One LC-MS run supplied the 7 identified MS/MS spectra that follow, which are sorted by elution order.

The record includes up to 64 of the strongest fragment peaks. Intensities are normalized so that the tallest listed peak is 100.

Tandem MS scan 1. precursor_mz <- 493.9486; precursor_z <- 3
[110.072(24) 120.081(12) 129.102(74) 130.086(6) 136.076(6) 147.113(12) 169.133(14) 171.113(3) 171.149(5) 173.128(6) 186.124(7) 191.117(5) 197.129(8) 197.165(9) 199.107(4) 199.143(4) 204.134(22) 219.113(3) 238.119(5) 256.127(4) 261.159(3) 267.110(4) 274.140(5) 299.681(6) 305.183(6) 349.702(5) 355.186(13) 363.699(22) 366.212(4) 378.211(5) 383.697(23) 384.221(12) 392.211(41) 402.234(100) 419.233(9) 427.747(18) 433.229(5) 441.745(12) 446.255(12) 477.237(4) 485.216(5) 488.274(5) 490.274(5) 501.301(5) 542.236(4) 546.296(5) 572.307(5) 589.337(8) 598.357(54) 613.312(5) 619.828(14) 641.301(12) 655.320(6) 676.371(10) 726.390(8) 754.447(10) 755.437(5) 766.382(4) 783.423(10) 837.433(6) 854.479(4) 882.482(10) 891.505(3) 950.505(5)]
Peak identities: y4 402.234; y1-H2O 129.102; y6 598.357; b7(2+) 392.211; imm(H) 110.072; b7-NH3(2+) 383.697; y2 204.134; b6(2+) 363.699; y12(2+) 619.828; internal-VP-CO 169.133; b6-NH3(2+) 355.186; y1 147.113; y4-H2O 384.221; b8(2+) 441.745; imm(F) 120.081; y9(2+) 446.255; y8 754.447; b8 882.482; y13(2+) 676.371; b5 589.337; internal-VP 197.129; b6 726.390; b3-H2O(2+) 186.124; y3 305.183; y6(2+) 299.681; y1-NH3 130.086; parent-NH3(3+) 488.274; b9(2+) 490.274; b5-NH3 572.307; b8-NH3(2+) 433.229; y11(2+) 546.296; internal-FA-CO 191.117; y5 501.301; internal-PTG-H2O 238.119; internal-FAEH 485.216; b7-NH3 766.382; internal-EH 267.110; internal-PT 199.107; internal-PTG 256.127; internal-FA 219.113; internal-LF 261.159; y9 891.505; internal-PT-CO 171.113
Candidate peptides:
1. KLFAEHGVPVPTGK: very high
Protein match: Succinate--CoA ligase [ADP-forming] subunit beta (sucC, Q0RRK0)

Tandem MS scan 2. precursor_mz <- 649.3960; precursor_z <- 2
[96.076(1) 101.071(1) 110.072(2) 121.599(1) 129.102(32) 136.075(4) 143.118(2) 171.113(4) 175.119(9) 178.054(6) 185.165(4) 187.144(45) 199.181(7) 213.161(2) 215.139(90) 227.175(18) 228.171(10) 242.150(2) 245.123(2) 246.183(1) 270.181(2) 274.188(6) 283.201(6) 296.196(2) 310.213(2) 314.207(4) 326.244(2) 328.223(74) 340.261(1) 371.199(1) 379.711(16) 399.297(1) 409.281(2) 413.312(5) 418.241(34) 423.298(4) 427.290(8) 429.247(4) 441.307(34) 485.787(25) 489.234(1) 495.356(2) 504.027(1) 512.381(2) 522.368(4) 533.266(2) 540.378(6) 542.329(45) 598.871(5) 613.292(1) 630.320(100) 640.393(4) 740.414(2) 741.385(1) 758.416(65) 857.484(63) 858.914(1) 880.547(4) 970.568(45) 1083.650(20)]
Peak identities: y6 630.320; b2 215.139; b3 328.223; y7 758.416; y8 857.484; y9 970.568; a2 187.144; y10(2+) 542.329; b4 441.307; y4 418.241; y9(2+) 485.787; y10 1083.650; internal-LI 227.175; y7(2+) 379.711; internal-VK 228.171; y1 175.119; internal-LI-CO 199.181; b5 540.378; a4 413.312; y11(2+) 598.871; internal-LV-CO 185.165; b4-H2O 423.298; y8(2+) 429.247; b5-H2O 522.368; parent-H2O(2+) 640.393; b8 880.547; internal-LV 213.161; b3-H2O 310.213; a5 512.381; y2-NH3 245.123; internal-ILV 326.244; y5 533.266; internal-LIL 340.261; y7-NH3 741.385; y6-NH3 613.292; y7-NH3(2+) 371.199
Candidate peptides:
1. TLILVKPDGVSR: very high
Protein match: Nucleoside diphosphate kinase (ndk, Q0RPG8)

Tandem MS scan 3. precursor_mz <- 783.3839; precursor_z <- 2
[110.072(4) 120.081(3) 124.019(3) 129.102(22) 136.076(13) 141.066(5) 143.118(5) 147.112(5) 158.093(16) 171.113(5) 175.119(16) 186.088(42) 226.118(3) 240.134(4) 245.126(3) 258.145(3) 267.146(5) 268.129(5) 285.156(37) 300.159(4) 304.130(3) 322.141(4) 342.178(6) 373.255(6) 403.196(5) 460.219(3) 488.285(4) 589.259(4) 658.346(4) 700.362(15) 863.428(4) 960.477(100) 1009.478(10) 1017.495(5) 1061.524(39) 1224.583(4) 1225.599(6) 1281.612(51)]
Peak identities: y8 960.477; y11 1281.612; b2 186.088; y9 1061.524; b3 285.156; a2 158.093; y1 175.119; y6 700.362; imm(Y) 136.076; y3 373.255; b4 342.178; internal-AV 171.113; b3-NH3 268.129; internal-AV-CO 143.118; b3-H2O 267.146; y4 488.285; y10 1224.583; y7 863.428; b6-NH3 589.259; internal-GYT 322.141; internal-GYT-H2O 304.130
Candidate peptides:
1. NAVGYTPYPDDVVR: very high
Protein match: Pyruvate carboxylase (FRAAL0680, Q0RSV0)

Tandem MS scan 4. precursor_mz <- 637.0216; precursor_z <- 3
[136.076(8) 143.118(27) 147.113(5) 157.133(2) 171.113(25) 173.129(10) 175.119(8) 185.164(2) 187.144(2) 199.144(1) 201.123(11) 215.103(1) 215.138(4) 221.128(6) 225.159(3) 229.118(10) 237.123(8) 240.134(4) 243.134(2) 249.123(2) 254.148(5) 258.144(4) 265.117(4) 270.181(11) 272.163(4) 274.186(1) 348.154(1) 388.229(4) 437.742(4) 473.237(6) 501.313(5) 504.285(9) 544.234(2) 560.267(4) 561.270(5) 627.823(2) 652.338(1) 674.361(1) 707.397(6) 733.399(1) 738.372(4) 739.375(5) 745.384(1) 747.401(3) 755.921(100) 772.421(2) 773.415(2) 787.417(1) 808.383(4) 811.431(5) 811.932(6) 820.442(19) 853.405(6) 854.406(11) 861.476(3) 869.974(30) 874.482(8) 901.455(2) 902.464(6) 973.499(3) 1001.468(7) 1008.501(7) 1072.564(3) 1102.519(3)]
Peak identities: y15(2+) 755.921; y17(2+) 869.974; a2 143.118; b2 171.113; y16(2+) 820.442; b3 270.181; internal-VE-CO 201.123; internal-VE 229.118; y1 175.119; y16-NH3(2+) 811.932; y14(2+) 707.397; y16-H2O(2+) 811.431; y5 501.313; internal-EL-CO 215.138; y4 388.229; y15-NH3(2+) 747.401; internal-EL 243.134; internal-VV 199.144
Candidate peptides:
1. AVVEPGGSVRDELVIAAAR: high
Protein match: Bifunctional purine biosynthesis protein PurH (purH, Q0RRJ4)

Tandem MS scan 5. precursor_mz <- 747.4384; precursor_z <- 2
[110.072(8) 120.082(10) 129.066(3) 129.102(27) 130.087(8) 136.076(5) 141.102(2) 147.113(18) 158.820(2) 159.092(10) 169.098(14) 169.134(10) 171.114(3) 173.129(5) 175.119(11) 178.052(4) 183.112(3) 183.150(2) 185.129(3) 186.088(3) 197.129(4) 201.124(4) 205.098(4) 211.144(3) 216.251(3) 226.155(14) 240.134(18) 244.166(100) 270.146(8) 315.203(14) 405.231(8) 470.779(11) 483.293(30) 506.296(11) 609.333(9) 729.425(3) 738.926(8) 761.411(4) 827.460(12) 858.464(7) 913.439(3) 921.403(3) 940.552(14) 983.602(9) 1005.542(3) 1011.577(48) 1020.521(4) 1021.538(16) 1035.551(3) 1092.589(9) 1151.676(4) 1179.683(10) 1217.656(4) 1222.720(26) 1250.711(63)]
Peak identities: y2 244.166; b12 1250.711; b9 1011.577; y5 483.293; y1-H2O 129.102; a12 1222.720; internal-APA 240.134; y1 147.113; y2-H2O 226.155; internal-AP 169.098; b8 940.552; y3 315.203; b7 827.460; b8(2+) 470.779; b9(2+) 506.296; b11 1179.683; b5-H2O 609.333; parent-NH3(2+) 738.926; b7-H2O(2+) 405.231; y1-NH3 130.087; internal-LS-CO 173.129; a11 1151.676; internal-LS 201.124; internal-LA 185.129; internal-LS-H2O 183.112; internal-AP-CO 141.102
Candidate peptides:
1. REEVLSILAPAAPK: high
Protein match: Transcription termination/antitermination protein NusG (nusG, Q0RRT7)

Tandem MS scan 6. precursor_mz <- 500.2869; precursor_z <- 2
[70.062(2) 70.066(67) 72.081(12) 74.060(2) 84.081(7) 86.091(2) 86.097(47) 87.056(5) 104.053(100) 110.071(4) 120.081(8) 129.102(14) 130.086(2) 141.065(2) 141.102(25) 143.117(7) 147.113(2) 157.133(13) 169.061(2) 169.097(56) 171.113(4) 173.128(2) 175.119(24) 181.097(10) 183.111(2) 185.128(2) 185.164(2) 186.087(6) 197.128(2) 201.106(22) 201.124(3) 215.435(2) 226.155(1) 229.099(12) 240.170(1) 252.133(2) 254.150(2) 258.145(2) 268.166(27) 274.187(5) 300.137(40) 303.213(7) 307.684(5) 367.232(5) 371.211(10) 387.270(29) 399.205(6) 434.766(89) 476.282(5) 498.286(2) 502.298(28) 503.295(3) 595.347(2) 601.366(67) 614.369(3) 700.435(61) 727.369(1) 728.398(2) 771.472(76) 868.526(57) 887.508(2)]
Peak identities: imm(M) 104.053; y8(2+) 434.766; y7 771.472; y5 601.366; imm(P) 70.066; y6 700.435; y8 868.526; internal-PA 169.097; imm(L/I) 86.097; b3 300.137; y3 387.270; y4 502.298; internal-PAV 268.166; internal-PA-CO 141.102; y1 175.119; a2 201.106; imm(V) 72.081; b2 229.099; a4 371.211; internal-AV-CO 143.117; b4 399.205; internal-PAVV 367.232; y2 274.187; internal-AV 171.113; internal-PAVVDL 595.347
Candidate peptides:
1. MPAVVDLVR: very high
Protein match: Chaperone protein DnaK (dnaK, Q0RBC4)

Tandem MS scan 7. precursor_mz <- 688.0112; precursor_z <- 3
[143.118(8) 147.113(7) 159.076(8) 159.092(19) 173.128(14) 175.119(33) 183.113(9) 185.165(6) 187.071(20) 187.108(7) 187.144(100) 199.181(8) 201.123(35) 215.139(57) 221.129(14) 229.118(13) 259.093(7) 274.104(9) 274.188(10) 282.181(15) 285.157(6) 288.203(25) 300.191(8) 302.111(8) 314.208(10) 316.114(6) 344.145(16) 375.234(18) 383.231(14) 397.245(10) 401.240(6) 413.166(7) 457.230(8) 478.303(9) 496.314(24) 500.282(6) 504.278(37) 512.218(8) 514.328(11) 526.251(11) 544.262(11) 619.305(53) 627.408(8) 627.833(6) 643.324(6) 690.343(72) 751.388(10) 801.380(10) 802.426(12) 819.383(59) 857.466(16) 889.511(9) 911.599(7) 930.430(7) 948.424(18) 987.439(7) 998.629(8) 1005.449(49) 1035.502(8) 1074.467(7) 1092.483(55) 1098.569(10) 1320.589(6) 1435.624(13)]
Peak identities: a2 187.144; y6 690.343; y7 819.383; b2 215.139; y10 1092.483; y5 619.305; y9 1005.449; y4 504.278; internal-SL 201.123; y1 175.119; b5-H2O 496.314; internal-GE 187.071; y8 948.424; y3 375.234; internal-IDD 344.145; b8 857.466; internal-IVS-H2O 282.181; b4-H2O 383.231; internal-SL-CO 173.128; internal-ID 229.118; y13 1435.624; b5 514.328; y2 274.188; b3 314.208; y7-H2O 801.380; internal-SGE 274.104; internal-SL-H2O 183.113; b6 627.408; internal-IVS 300.191; internal-GE-CO 159.076; internal-LIDD 457.230; y10-H2O 1074.467; internal-VS 187.108; y9-H2O 987.439; internal-EE 259.093; y12 1320.589; internal-GEE 316.114; b4 401.240
Candidate peptides:
1. TIVSLIDDLSGEEADETVR: very high
Protein match: Lysyl tRNA synthetase-like protein (FRAAL5690, Q0RDZ4)

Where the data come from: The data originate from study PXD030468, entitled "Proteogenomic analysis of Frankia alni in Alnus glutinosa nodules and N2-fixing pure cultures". The material is from Frankia alni. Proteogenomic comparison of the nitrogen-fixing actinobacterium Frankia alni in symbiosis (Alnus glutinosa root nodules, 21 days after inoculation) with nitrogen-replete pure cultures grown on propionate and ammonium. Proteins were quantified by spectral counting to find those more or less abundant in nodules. Sample conditions: strain: ACN14a. Protease used: trypsin. Measurements were performed with Q Exactive HF as the instrument.